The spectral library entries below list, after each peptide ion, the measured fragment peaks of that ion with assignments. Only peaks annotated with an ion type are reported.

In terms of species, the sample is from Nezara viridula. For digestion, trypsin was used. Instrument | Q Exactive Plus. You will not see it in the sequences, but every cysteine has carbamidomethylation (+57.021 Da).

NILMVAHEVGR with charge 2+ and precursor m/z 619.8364
86.10(406) "imm L/I"
87.06(83) "a1"
102.06(26) "imm E"
110.07(51) "imm H"
175.12(69) "y1"
200.14(999) "a2"
217.14(47) "int(LM-28)"
228.13(656) "b2"
232.14(64) "y2"
245.13(66) "int(LM)"
299.16(21) "y5^2"
313.22(54) "a3"
331.21(87) "y3"
334.68(21) "y6^2"
341.22(408) "b3"
344.20(22) "int(LMV)"
384.21(74) "y7^2"
449.73(129) "y8^2"
460.25(86) "y4"
472.26(104) "b4"
506.27(394) "y9^2"
571.33(43) "b5"
597.31(258) "y5"
611.32(44) "parent-17^2"
668.35(506) "y6"
767.41(472) "y7"
898.45(604) "y8"
1011.54(651) "y9"
Confidence: very strong

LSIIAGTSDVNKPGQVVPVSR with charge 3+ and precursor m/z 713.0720
173.13(103) "a2"
175.12(52) "y1"
183.11(35) "b2-18"
185.13(57) "int(IA)"
199.18(110) "int(II-28)"
201.12(188) "b2"
227.17(76) "int(II)"
243.14(100) "int(NK)"
296.20(601) "b3-18"
298.21(43) "int(IIA)"
314.21(331) "b3"
361.14(34) "int(GTSD)"
385.24(159) "int(SIIA)"
399.30(110) "a4"
424.25(35) "int(QVVP)"
427.29(92) "b4"
458.27(398) "y4"
480.32(46) "b5-18"
533.82(59) "y10^2"
557.34(117) "y5"
590.84(64) "y11^2"
640.38(112) "y12^2"
697.89(85) "y13^2"
741.41(193) "b15^2"
791.93(143) "y15^2"
792.43(152) "y15^2+i"
811.44(123) "y16-18^2"
820.44(900) "y16^2"
841.49(67) "y8"
846.95(166) "y17-18^2"
847.45(191) "y17-17^2"
855.96(999) "y17^2"
903.49(53) "y18-18^2"
912.50(359) "y18^2"
938.54(924) "y9"
1066.63(66) "y10"
1180.68(115) "y11"
1182.63(46) "b12-17"
Confidence: very strong

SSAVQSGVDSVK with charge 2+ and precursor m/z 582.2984
84.04(70) "imm Q-17"
84.08(44) "imm K-17"
101.07(83) "imm Q"
129.10(67) "y1-18"
130.09(40) "y1-17"
143.12(229) "int(AV-28)"
147.08(154) "a2"
147.11(119) "y1"
157.06(244) "b2-18"
159.08(24) "int(SA)"
171.11(115) "int(AV)"
175.07(181) "b2"
216.10(32) "int(QS)"
228.10(999) "b3-18"
246.11(695) "b3"
246.18(31) "y2"
258.15(25) "int(SAV)"
299.17(75) "int(AVQ)"
317.18(282) "a4"
327.17(86) "b4-18"
333.21(133) "y3"
345.18(217) "b4"
359.16(30) "int(SGVD)"
401.21(128) "y8-18^2"
410.21(57) "y8^2"
448.24(134) "y4"
450.74(31) "y9-18^2"
451.24(35) "y9-17^2"
459.75(34) "y9^2"
473.24(21) "b5"
547.31(32) "y5"
604.33(294) "y6"
691.36(750) "y7"
801.41(174) "y8-18"
802.39(587) "y8-17"
819.42(630) "y8"
918.49(260) "y9"
989.52(145) "y10"
Confidence: very strong

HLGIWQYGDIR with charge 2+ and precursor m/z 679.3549
110.07(722) "imm H"
136.08(218) "imm Y"
159.09(56) "imm W"
175.12(148) "y1"
223.15(638) "a2"
251.15(865) "b2"
271.18(38) "y2-17"
288.20(999) "y2"
290.16(90) "b3-18"
308.17(144) "b3"
393.26(85) "a4"
421.25(170) "b4"
607.33(42) "b5"
623.31(74) "y5"
670.34(82) "parent-18^2"
735.39(45) "b6"
751.37(108) "y6"
937.45(340) "y7"
1050.53(84) "y8"
1052.49(21) "b9-18"
1070.50(280) "b9"
1090.53(57) "y9-17"
1107.55(975) "y9"
1220.63(270) "y10"
Confidence: very strong